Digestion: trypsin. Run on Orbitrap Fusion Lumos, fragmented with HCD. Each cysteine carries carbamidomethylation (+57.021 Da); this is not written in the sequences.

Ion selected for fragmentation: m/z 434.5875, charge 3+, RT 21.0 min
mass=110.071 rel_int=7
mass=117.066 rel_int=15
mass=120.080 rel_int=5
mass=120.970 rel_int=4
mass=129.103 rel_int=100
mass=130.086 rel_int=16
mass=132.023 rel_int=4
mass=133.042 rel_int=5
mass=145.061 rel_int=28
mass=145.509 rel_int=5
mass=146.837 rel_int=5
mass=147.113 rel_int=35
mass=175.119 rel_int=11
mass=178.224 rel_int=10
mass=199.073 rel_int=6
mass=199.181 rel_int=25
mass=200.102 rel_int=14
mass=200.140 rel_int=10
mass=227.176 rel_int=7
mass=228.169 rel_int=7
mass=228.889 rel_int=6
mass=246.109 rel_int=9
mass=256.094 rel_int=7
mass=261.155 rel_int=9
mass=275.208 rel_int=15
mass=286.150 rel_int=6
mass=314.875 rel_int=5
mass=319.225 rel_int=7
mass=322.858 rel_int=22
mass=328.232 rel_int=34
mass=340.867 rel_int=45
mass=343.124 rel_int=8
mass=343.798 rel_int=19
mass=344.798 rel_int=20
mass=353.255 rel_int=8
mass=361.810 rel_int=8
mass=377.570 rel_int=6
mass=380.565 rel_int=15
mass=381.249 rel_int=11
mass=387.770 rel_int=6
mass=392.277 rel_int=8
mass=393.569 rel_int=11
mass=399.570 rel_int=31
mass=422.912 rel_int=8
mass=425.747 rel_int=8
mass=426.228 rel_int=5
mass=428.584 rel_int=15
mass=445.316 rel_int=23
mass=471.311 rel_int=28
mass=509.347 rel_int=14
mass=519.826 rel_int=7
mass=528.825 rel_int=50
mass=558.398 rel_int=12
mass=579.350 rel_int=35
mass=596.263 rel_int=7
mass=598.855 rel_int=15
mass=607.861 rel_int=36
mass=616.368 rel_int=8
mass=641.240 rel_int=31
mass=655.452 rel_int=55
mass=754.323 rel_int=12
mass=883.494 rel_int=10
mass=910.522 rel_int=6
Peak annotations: 117.066 = a2+; 129.103 = y1-H2O+; 130.086 = y1-NH3+; 145.061 = b2+; 147.113 = y1+; 200.140 = internal AK; 228.169 = internal VK; 246.109 = b3+; 275.208 = y2+; 328.232 = y6++; 343.124 = b4-H2O+; 381.249 = internal PLAV; 392.277 = y7++; 428.584 = precursor-H2O+++; 445.316 = y4+; 471.311 = y9++; 509.347 = internal PLAVK; 528.825 = y10++; 558.398 = y5+; 579.350 = y11++; 598.855 = y12-H2O++; 607.861 = y12++; 655.452 = y6+
Potential peptides: {"SGTDSAKPLAVKK": "confident"}
Mods: none | Formula: C56H100N16O19 | Mass error: +4.3 ppm | Share of listed intensity explained: 56% | Backbone bonds with an ion: 10 of 12 | Measured neutral mass: 1300.741 Da